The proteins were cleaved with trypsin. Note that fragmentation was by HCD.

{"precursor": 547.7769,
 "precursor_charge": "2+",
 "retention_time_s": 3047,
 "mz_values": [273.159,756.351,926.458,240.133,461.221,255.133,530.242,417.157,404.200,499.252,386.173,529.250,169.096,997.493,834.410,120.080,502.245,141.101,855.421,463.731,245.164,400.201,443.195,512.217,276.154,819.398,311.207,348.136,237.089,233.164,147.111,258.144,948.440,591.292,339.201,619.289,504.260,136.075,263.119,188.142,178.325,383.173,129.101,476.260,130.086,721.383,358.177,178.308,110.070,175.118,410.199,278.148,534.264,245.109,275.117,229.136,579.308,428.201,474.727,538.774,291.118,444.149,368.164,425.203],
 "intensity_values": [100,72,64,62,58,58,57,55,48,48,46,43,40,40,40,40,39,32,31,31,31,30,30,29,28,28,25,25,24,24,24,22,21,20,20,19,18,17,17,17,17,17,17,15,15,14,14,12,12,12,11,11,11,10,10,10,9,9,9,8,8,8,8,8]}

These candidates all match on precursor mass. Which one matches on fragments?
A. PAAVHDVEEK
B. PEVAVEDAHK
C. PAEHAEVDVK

Candidate A. Looking at matched b and y ions, we get 19 for A, 5 for B and 8 for C.

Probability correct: 99%
Interpreted peaks: 110.07: imm H; 129.10: y1-H2O; 130.09: y1-NH3; 141.10: a2; 147.11: y1; 169.10: b2; 240.13: b3; 258.14: y2-H2O; 276.15: y2; 311.21: a4; 339.20: b4; 410.20: b8²⁺; 463.73: y8²⁺; 474.73: b9²⁺; 476.26: b5; 499.25: y9²⁺; 504.26: y4; 538.77: p-H2O²⁺; 591.29: b6; 619.29: y5; 756.35: y6; 819.40: b8; 855.42: y7; 926.46: y8; 948.44: b9; 997.49: y9